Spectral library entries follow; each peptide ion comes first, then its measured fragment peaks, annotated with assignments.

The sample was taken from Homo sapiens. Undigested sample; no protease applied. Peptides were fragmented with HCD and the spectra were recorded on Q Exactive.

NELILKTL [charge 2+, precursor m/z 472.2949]
70.07 4
72.08 36
74.06 9 Imm-T
84.04 3 Imm-E-H2O
84.08 5 Imm-K-NH3
86.10 100 Imm-L/I
87.06 16 a1
88.04 20
102.06 14 Imm-E
110.07 3
120.08 11
123.12 2
129.10 56
132.10 29 y1
171.08 4
181.06 5
185.06 5
198.09 3
199.07 12
199.18 5 internal LI-CO
215.14 7 y2-H2O
216.10 44 a2
226.08 20 b2-H2O
227.07 4 b2-NH3
227.18 13 internal LI
231.17 3
233.15 15 y2
242.19 34 internal LK
244.09 58 b2
249.12 3
277.12 2
294.21 3 y5^2
295.13 3
298.14 4
312.15 4
323.12 4
329.18 3 a3
340.15 5 b3-NH3
340.26 4 internal LIL
343.23 8 y3-H2O
355.27 6 internal ILK
357.18 37 b3
361.24 27 y3
420.26 5
438.31 2
455.10 6
455.27 5
456.32 14 y4-H2O
462.79 2
468.35 5 internal LILK
470.26 7 b4
474.33 27 y4
550.30 4
569.40 12 y5-H2O
587.41 25 y5
598.33 15
669.40 3
682.49 3 y6-H2O
683.42 8
700.50 22 y6
711.42 12
713.41 3
812.48 3 b7
839.52 6
Confidence: 0.99

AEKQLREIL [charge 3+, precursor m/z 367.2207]
84.04 2 Imm-E-H2O
84.08 12 Imm-K-NH3
86.10 70 Imm-L/I
87.04 6
87.06 2
93.06 8
101.06 6
102.06 3 Imm-E
104.07 3
110.07 2
113.06 9
118.09 5
119.07 6
120.08 5
122.08 18
129.05 7
129.09 24
129.10 18
131.07 39
132.10 23 y1
136.08 4
147.10 100
147.11 3
149.08 45
155.08 3
166.05 2
167.09 3
167.11 4
173.09 9 a2
185.12 6
187.10 2
201.09 6 b2
203.13 22
205.11 6
221.14 15
223.12 18
240.13 3
242.19 3
247.03 3
295.17 21
314.19 4
345.55 2
350.93 2
363.72 4 b6^2
370.74 5
384.74 3
400.19 10
414.24 5
423.26 3
426.26 3
428.24 16 b7^2
434.21 2
435.26 2
442.72 2
462.27 3
470.78 21
484.78 4 b8^2
485.28 2
581.28 3
612.38 2
640.38 2
655.39 2
768.47 4
855.47 5 b7
Confidence: 0.98

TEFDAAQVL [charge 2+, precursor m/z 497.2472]
70.07 10
72.08 78 Imm-V
73.07 14
74.06 4 a1
75.04 9
84.04 14 Imm-E-H2O
84.08 4
86.10 100 Imm-L/I
101.07 17 Imm-Q
102.06 4 Imm-E
104.07 5
113.06 4
119.05 4
120.08 21 Imm-F
122.08 7
123.12 7
129.07 4
129.10 6
131.07 13
132.10 46 y1
136.08 19
143.09 4
147.10 22
149.08 10
183.11 3
185.12 3
187.07 3 internal DA
200.10 4 internal AQ
201.12 3
202.11 6
203.10 10 a2
203.13 5
215.14 4
221.14 3
226.08 5
229.12 3
231.10 13 b2
231.17 15 y2
243.13 5
244.09 4
249.12 4 internal EF-CO
263.10 3 internal FD
277.12 5 internal EF
284.15 4
288.20 3
318.14 4
334.14 3 internal FDA
401.29 4
430.73 3
455.25 7
472.33 14
478.95 5
487.28 6
487.78 13
493.19 4 b4
533.23 3
546.22 6 b5-H2O
564.23 11 b5
617.26 9 b6-H2O
635.27 12 b6
635.39 10
745.31 4 b7-H2O
748.47 5
763.32 6 b7
Confidence: 0.99

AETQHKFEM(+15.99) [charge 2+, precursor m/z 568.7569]
84.05 9 Imm-E-H2O
84.08 18 Imm-K-NH3
86.10 22
97.07 3
101.07 8 Imm-Q
102.06 14 Imm-E
104.07 26
110.07 23 Imm-H
116.07 3
120.08 8 Imm-F
122.08 10
129.10 31
132.10 9
136.08 5
147.08 3
155.08 6
166.05 24 y1
173.09 25 a2
201.09 28 b2
201.12 5
213.09 5
217.12 7
230.11 7
233.15 7
240.13 7
249.12 5
266.16 5
277.08 7 y2-H2O
277.12 3 y4-NH3^2
295.10 3 y2
414.72 6
447.22 7
459.71 7 y7-H2O^2
468.72 19 y7^2
486.25 15
492.76 5
508.28 3
518.25 10
518.75 12
524.23 3 y8-H2O^2
527.79 10
528.25 6
533.24 3 y8^2
535.78 60
536.29 100
537.25 16
537.76 6
546.25 5
551.24 3
558.82 4
559.30 16
559.77 21
560.26 15
560.77 6
643.32 3 y5-CH4SO
707.32 17 y5
771.38 4 y6-CH4SO
842.41 3 b7
861.50 5
872.43 5 y7-CH4SO
936.43 10 y7
971.46 6 b8
1032.51 3
1033.51 8
Confidence: 0.99